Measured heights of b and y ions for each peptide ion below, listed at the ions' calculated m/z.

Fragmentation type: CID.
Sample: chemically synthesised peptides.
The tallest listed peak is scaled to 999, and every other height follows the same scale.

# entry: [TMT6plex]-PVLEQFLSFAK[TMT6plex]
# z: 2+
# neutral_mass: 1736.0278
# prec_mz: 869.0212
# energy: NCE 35
# m/z	интенсивность	отнесение
327.223	40	b1
376.276	639	y1
426.291	709	b2
447.313	470	y2
535.316	20	y7(2+)
539.375	500	b3
594.381	340	y3
599.837	10	y8(2+)
656.379	80	y9(2+)
668.418	909	b4
681.413	999	y4
705.913	80	y10(2+)
794.497	849	y5
796.477	659	b5
941.566	639	y6
943.545	789	b6
1056.629	509	b7
1069.624	490	y7
1143.661	350	b8
1198.667	430	y8
1290.729	90	b9
1311.751	350	y9
1361.767	230	b10
1410.819	100	y10
//

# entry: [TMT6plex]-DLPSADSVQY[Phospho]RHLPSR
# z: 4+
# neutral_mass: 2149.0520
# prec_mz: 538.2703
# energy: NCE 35
# m/z	интенсивность	отнесение
175.119	30	y1
236.648	20	y4(2+)
255.821	20	y6(3+)
262.151	10	y2
305.177	10	y5(2+)
345.197	150	b1
359.204	460	y3
379.517	70	y8(3+)
383.228	40	y6(2+)
412.540	110	y9(3+)
441.550	999	y10(3+)
458.281	739	b2
472.288	130	y4
479.893	380	y11(3+)
503.572	290	y12(3+)
504.742	280	y7(2+)
532.582	80	y13(3+)
555.334	60	b3
560.264	350	b12(3+)
564.933	130	y14(3+)
568.772	330	y8(2+)
597.959	380	b13(3+)
602.628	30	y15(3+)
609.347	50	y5
618.306	360	y9(2+)
642.366	270	b4
659.321	60	b15(3+)
661.822	390	y10(2+)
713.403	140	b5
719.335	949	y11(2+)
754.854	460	y12(2+)
798.370	390	y13(2+)
828.430	210	b6
839.893	80	b12(2+)
846.896	20	y14(2+)
903.438	10	y15(2+)
915.462	60	b7
1014.531	10	b8
//

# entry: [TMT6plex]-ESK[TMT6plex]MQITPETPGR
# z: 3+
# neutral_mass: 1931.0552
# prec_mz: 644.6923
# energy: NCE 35
# m/z	интенсивность	отнесение
232.140	15	y2
329.193	106	y3
359.213	91	b1
402.255	151	b3(2+)
430.241	515	y4
446.245	45	b2
467.775	166	b4(2+)
531.805	848	b5(2+)
559.283	30	y5
588.347	818	b6(2+)
656.336	363	y6
687.397	30	b8(2+)
743.916	76	y11(2+)
751.918	999	b9(2+)
757.384	272	y7
787.432	288	y12(2+)
802.442	333	b10(2+)
803.503	151	b3
870.468	182	y8
879.479	288	b12(2+)
934.543	15	b4
998.527	30	y9
1062.602	15	b5
1129.567	15	y10
1175.686	30	b6
1276.734	30	b7
//